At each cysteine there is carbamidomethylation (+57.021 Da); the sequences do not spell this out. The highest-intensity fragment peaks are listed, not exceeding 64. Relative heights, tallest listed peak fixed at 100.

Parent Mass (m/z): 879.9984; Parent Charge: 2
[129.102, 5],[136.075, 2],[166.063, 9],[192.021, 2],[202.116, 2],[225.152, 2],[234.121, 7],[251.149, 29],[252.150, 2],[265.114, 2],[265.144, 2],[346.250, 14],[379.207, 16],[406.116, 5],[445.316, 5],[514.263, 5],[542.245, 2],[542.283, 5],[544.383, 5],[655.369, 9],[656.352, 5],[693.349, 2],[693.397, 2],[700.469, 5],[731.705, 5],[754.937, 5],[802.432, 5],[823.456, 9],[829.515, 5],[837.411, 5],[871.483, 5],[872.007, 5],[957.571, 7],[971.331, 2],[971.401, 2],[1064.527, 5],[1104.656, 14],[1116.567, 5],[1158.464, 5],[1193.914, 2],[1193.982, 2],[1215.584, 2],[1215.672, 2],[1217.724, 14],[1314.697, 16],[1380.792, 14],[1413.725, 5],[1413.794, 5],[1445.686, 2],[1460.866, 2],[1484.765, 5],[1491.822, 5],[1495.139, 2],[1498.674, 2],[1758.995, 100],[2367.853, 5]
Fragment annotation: {"346.250": "y3", "445.316": "y4", "544.383": "y5", "700.469": "y7", "829.515": "y8", "957.571": "y9", "1104.656": "y10", "1217.724": "y11", "1380.792": "y12", "754.937": "y13²⁺", "823.456": "y14²⁺", "251.149": "b2", "379.207": "b3", "655.369": "b5", "802.432": "b6", "1116.567": "b9", "1314.697": "b11", "1413.725": "b12", "1484.765": "b13", "129.102": "y1-H2O", "1491.822": "y13-NH3", "871.483": "p-NH3²⁺", "1758.995": "p", "136.075": "imm. Y"}
Candidate: IHQYLFQEGVVVAKK
Estimated confidence: 99%
Mods: none
Elemental formula: C83H131N21O21
Precursor error: -0.3 ppm
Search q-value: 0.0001
Residues whose order the peaks leave open: none

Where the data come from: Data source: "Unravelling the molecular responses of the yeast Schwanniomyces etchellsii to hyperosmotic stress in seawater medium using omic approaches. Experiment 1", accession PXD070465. Conditions of this sample: organism: Schwanniomyces etchellsii; strain: CECT 11406; material: yeast cells. The digestion used trypsin. Mass spectrometer: TripleTOF 6600+.